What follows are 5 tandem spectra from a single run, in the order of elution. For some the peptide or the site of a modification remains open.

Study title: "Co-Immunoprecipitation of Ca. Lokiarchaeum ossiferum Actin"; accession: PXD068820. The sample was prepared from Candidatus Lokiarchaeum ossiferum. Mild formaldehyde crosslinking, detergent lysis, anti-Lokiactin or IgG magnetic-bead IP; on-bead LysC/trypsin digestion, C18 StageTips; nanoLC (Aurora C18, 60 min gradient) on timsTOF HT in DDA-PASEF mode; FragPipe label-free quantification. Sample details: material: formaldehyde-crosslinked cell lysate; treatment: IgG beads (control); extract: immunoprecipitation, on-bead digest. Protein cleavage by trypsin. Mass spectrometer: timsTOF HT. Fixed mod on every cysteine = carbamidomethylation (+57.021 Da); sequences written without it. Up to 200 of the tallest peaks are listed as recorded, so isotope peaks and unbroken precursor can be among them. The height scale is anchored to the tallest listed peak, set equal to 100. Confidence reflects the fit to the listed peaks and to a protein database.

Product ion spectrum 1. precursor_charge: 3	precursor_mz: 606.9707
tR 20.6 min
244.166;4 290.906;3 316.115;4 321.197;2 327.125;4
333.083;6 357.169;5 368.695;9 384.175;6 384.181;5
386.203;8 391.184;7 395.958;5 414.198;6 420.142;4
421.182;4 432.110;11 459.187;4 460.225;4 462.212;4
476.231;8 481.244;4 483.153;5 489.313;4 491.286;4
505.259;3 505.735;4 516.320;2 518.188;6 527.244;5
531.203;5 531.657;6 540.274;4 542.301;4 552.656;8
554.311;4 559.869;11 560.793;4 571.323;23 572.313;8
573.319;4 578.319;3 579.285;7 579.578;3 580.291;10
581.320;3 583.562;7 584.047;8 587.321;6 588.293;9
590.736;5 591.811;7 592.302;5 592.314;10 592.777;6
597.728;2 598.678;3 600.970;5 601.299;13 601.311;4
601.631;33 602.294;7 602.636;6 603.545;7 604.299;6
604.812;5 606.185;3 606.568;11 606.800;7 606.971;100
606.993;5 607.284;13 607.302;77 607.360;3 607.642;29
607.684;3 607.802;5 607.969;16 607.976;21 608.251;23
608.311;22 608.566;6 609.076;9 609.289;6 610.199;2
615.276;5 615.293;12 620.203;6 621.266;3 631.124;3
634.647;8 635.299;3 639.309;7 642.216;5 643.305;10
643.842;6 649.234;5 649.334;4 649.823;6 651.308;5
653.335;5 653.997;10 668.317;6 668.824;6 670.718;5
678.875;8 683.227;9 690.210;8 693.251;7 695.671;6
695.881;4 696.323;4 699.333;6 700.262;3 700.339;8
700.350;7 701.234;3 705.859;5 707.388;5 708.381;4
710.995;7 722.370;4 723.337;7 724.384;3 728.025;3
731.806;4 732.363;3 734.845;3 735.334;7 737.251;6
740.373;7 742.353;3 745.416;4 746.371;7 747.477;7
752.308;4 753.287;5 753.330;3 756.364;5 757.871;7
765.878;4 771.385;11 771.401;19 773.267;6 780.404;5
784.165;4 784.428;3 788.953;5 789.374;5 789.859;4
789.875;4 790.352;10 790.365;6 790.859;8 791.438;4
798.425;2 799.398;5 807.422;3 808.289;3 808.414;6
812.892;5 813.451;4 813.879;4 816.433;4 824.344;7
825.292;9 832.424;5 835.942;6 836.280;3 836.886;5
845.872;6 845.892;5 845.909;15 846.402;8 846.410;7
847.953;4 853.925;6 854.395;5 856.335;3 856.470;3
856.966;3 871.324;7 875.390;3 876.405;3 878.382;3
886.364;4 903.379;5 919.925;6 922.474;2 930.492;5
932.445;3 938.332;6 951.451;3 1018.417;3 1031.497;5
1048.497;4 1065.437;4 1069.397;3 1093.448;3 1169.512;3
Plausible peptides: unknown
Precursor neutral mass: 1817.890 Da

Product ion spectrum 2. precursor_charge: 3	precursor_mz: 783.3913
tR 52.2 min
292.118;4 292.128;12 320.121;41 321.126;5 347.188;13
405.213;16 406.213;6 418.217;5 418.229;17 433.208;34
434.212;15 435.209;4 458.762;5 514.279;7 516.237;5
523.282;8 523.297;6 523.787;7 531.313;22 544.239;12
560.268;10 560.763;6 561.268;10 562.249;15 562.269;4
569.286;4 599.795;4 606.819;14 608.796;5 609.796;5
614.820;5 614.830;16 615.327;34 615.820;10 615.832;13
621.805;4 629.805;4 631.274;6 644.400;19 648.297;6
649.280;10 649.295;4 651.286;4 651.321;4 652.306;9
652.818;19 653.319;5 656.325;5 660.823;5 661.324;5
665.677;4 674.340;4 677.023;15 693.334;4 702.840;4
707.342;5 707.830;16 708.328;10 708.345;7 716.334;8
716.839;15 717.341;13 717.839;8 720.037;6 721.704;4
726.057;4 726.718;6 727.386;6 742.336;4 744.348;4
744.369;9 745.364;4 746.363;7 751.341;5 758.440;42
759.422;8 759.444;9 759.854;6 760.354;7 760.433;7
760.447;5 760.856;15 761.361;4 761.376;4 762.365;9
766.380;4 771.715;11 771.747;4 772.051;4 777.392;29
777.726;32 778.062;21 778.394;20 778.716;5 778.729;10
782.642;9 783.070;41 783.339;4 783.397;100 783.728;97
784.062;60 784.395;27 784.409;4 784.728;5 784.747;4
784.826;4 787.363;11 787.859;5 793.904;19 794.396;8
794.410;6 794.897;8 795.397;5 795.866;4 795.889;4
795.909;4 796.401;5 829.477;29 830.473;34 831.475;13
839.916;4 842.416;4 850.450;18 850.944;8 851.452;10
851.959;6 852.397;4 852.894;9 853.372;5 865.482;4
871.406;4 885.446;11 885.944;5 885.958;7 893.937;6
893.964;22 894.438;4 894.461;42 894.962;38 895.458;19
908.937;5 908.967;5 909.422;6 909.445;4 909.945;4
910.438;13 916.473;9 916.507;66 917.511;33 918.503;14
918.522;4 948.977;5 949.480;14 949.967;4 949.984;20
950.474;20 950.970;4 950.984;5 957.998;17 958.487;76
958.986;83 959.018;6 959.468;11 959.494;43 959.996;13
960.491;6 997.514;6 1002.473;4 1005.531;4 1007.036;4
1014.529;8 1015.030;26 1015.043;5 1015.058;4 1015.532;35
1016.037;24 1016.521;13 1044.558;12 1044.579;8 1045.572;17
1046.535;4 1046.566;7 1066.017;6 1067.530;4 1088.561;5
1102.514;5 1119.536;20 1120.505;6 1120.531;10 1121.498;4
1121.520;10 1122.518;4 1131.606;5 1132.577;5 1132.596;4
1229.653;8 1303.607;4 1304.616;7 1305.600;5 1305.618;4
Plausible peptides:
  N[+0.9840]GFIQ[+0.9840]SLKDDPSQSANLLAEAK | very likely, 95%
Calculated mass: 2347.1543 Da
Cleavages seen: 17 of 21
Species: Staphylococcus aureus
Precursor neutral mass: 2347.152 Da
Fragment matches: 292.128 is a3, 320.121 is b3, 321.126 is b3 13C, 347.188 is y3, 405.213 is a4, 406.213 is a4 13C, 418.229 is y4, 433.208 is b4, 434.212 is b4 13C, 458.762 is y9²⁺, 514.279 is y5-NH3, 531.313 is y5, 544.239 is b5-H2O, 562.249 is b5, 614.830 is y12²⁺, 631.274 is b6-H2O, 644.400 is y6, 649.280 is b6, 677.023 is y19³⁺, 707.830 is b13-H2O²⁺, 708.328 is b13-H2O²⁺ 13C, 716.839 is b13²⁺, 717.341 is b13²⁺ 13C, 717.839 is b13²⁺ 13C2, 744.369 is b7-H2O, 751.341 is b14-H2O²⁺, 758.440 is y7, 759.444 is y7 13C, 760.354 is b14²⁺, 762.365 is b7, 777.392 is precursor-H2O³⁺, 777.726 is precursor-H2O³⁺ 13C, 778.062 is precursor-H2O³⁺ 13C2, 778.394 is precursor-H2O³⁺ 13C3, 783.397 is precursor³⁺, 783.728 is precursor³⁺ 13C, 784.062 is precursor³⁺ 13C2, 784.395 is precursor³⁺ 13C3, 787.363 is b15-NH3²⁺, 787.859 is b15-NH3²⁺ 13C, 793.904 is y15²⁺, 794.410 is y15²⁺ 13C, 795.866 is b15²⁺, 829.477 is y8, 850.450 is y16²⁺, 850.944 is y16²⁺ 13C, 851.452 is y16²⁺ 13C2, 851.959 is y16²⁺ 13C3, 852.894 is b16²⁺, 885.446 is y17-NH3²⁺, 885.944 is y17-NH3²⁺ 13C, 893.964 is y17²⁺, 894.461 is y17²⁺ 13C, 894.962 is y17²⁺ 13C2, 895.458 is y17²⁺ 13C3, 909.422 is b17²⁺, 916.507 is y9, 917.511 is y9 13C, 918.522 is y9 13C2, 949.480 is y18-H2O²⁺, 949.984 is y18-NH3²⁺, 958.487 is y18²⁺, 958.986 is y18²⁺ 13C, 959.494 is y18²⁺ 13C2, 959.996 is y18²⁺ 13C3, 1015.030 is y19²⁺, 1015.532 is y19²⁺ 13C, 1016.037 is y19²⁺ 13C2, 1044.579 is y10, 1066.017 is b20²⁺, 1088.561 is y20²⁺, 1102.514 is b10-H2O, 1120.505 is b10, 1131.606 is y11, 1304.616 is b12, 1305.618 is b12 13C

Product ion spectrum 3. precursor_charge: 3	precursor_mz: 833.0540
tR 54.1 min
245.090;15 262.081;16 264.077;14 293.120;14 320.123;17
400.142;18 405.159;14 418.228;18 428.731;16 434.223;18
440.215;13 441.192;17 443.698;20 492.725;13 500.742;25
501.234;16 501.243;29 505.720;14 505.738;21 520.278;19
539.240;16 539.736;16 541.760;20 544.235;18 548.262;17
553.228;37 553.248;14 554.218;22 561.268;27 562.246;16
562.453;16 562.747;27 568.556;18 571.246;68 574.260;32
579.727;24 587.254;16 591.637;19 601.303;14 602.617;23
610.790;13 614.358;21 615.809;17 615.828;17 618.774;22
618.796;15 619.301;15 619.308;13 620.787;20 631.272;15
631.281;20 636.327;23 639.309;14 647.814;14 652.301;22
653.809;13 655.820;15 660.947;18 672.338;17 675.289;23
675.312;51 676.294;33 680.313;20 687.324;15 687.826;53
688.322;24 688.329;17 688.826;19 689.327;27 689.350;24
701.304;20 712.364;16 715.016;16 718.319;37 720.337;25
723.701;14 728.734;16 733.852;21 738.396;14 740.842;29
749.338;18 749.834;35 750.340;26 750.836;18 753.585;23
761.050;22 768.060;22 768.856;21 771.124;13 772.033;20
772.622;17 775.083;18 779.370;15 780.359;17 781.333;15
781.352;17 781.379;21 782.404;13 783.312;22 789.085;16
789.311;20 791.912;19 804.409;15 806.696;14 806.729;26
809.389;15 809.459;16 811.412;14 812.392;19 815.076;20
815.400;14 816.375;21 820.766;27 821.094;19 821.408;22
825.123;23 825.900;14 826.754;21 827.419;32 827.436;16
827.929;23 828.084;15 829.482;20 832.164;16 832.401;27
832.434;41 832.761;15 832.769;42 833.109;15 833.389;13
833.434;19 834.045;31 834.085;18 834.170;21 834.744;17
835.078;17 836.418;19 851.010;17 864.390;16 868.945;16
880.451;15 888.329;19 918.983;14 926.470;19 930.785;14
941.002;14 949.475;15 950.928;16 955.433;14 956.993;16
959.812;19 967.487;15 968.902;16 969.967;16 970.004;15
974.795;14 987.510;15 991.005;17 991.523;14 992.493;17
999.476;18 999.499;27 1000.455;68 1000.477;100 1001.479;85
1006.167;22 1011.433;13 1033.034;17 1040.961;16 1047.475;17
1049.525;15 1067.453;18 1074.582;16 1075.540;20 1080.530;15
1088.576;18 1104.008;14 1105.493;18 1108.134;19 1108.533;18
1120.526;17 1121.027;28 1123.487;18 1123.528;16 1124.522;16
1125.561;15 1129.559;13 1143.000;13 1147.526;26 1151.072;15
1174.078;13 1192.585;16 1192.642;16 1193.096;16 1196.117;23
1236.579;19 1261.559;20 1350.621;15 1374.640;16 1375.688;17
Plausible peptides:
  EQQNAFYEILNM[+15.9949]PN[+0.9840]LNEEQR | likely, 75%
  EQQNAFYEILNM[+15.9949]PNLN[+0.9840]EEQR | long shot, 15%
Species: Staphylococcus aureus
Precursor neutral mass: 2496.140 Da
Fragment matches, taking the likeliest candidate: 440.215 is PN[+0.9840]LN internal, 443.698 is y7-NH3²⁺, 500.742 is y8²⁺, 501.243 is y8²⁺ 13C, 544.235 is y4-NH3, 553.248 is b5-H2O, 554.218 is b5-NH3, 561.268 is y4, 571.246 is b5, 574.260 is y9²⁺, 631.281 is y10²⁺, 675.312 is y5, 687.826 is y11²⁺, 688.329 is y11²⁺ 13C, 688.826 is y11²⁺ 13C2, 689.327 is y11²⁺ 13C3, 718.319 is b6, 955.433 is y15-NH3²⁺, 999.476 is y16²⁺, 1000.477 is y8, 1001.479 is y8 13C, 1105.493 is b9-H2O, 1120.526 is y18²⁺, 1121.027 is y18²⁺ 13C, 1123.528 is b9, 1124.522 is b9 13C, 1147.526 is y9, 1261.559 is y10, 1374.640 is y11

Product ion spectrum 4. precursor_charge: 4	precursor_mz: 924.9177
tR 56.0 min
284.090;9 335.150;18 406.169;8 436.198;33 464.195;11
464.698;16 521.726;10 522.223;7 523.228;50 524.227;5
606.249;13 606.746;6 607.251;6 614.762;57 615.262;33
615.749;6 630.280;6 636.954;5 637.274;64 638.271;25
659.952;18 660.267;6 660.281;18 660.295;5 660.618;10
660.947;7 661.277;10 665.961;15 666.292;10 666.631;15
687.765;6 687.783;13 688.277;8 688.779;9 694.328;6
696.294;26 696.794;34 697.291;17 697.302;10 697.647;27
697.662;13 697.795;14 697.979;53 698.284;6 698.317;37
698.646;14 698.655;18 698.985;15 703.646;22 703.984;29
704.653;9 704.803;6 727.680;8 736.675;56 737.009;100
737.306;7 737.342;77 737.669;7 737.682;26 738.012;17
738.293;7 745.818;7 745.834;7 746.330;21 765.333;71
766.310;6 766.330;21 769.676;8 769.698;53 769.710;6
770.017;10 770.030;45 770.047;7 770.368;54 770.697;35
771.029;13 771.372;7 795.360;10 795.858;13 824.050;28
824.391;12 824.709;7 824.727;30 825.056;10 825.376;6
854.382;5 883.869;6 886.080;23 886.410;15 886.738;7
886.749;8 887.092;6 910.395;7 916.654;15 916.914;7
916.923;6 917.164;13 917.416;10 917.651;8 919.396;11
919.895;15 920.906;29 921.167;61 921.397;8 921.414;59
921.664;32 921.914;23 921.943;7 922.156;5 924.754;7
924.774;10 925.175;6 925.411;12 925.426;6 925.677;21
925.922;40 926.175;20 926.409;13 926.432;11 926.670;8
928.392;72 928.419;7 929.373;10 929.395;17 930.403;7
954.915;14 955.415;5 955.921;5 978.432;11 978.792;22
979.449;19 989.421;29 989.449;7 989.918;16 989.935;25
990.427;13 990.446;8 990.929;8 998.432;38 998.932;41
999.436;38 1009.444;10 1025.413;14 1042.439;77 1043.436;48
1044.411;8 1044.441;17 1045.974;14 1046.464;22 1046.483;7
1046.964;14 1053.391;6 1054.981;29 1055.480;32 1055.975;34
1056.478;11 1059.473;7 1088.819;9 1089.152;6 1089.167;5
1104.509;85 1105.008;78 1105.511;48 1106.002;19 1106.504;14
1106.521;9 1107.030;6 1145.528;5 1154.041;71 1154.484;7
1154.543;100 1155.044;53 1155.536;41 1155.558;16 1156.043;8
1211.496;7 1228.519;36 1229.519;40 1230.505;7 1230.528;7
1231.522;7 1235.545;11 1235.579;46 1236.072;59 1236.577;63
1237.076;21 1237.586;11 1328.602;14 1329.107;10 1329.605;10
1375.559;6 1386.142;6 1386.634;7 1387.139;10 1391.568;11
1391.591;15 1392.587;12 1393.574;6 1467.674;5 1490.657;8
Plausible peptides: no reliable match
Precursor neutral mass: 3695.642 Da

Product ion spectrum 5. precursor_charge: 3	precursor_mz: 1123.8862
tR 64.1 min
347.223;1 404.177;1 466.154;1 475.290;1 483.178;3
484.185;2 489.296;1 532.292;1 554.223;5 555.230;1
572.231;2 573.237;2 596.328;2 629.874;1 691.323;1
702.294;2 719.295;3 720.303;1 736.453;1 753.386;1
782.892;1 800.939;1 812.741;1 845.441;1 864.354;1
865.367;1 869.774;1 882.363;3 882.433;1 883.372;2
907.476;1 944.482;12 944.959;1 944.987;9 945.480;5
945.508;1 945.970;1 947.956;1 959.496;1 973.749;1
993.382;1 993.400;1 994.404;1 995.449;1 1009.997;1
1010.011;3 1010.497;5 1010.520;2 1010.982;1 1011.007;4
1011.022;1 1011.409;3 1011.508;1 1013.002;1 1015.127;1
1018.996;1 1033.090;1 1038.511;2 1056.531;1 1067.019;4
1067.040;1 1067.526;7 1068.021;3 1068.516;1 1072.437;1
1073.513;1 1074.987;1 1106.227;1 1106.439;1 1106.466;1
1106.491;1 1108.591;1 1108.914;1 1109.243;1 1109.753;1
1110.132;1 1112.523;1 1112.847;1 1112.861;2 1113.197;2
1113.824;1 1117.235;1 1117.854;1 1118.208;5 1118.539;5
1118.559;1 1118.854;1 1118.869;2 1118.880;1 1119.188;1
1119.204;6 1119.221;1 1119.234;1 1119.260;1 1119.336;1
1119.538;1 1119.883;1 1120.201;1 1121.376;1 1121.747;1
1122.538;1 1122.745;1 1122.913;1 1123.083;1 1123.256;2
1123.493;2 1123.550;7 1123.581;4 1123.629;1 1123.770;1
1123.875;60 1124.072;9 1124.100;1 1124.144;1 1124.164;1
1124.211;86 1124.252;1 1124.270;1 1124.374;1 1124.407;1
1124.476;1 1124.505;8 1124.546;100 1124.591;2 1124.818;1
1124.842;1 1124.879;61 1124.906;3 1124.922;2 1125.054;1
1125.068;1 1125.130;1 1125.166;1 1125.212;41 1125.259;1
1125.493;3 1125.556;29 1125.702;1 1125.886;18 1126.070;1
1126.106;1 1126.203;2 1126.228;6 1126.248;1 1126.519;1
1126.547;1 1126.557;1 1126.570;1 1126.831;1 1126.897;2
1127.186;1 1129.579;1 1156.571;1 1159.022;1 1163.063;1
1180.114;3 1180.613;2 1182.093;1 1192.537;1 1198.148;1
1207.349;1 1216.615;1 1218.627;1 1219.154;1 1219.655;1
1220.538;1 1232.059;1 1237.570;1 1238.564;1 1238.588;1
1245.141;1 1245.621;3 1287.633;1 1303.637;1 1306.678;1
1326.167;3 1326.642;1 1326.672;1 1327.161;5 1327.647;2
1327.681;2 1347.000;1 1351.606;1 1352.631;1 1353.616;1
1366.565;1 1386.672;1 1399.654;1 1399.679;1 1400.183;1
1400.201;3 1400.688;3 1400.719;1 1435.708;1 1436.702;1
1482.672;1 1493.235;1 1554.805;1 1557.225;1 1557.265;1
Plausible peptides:
  EQQN[+0.9840]AFYEILNMPNLNEEQRN[+0.9840]GFIQSLK | long shot, 30%
  EQQ[+0.9840]NAFYEILNMPNLNEEQRN[+0.9840]GFIQSLK | long shot, 20%
  EQ[+0.9840]QNAFYEILNMPNLNEEQRN[+0.9840]GFIQSLK | long shot, 15%
  EQQN[+0.9840]AFYEILNMPNLNEEQRNGFIQ[+0.9840]SLK | long shot, 5%
Precursor neutral mass: 3368.637 Da
Fragment matches, taking the likeliest candidate: 347.223 is y3, 475.290 is y4, 483.178 is b4-H2O, 484.185 is b4-H2O 13C, 532.292 is y9²⁺, 554.223 is b5-H2O, 555.230 is b5-H2O 13C, 572.231 is b5, 596.328 is y10²⁺, 719.295 is b6, 720.303 is b6 13C, 864.354 is b7-H2O, 882.363 is b7, 883.372 is b7 13C, 907.476 is y8, 944.482 is y16²⁺, 944.987 is y16²⁺ 13C, 993.400 is b8-H2O, 994.404 is b8-H2O 13C, 1009.997 is y17²⁺, 1011.409 is b8, 1067.019 is y18²⁺, 1067.526 is y18²⁺ 13C, 1068.021 is y18²⁺ 13C2, 1068.516 is y18²⁺ 13C3, 1106.491 is b9-H2O, 1117.854 is precursor-H2O³⁺, 1118.208 is precursor-NH3³⁺, 1118.539 is precursor-NH3³⁺ 13C, 1118.869 is precursor-NH3³⁺ 13C2, 1123.875 is precursor³⁺, 1180.114 is y20²⁺, 1180.613 is y20²⁺ 13C, 1220.538 is b10-NH3, 1232.059 is b20²⁺, 1237.570 is b10, 1238.564 is b10 13C, 1303.637 is y11-NH3, 1326.167 is y22²⁺, 1326.672 is y22²⁺ 13C, 1351.606 is b11, 1399.679 is y23²⁺, 1400.183 is y23²⁺ 13C, 1400.688 is y23²⁺ 13C2, 1482.672 is b12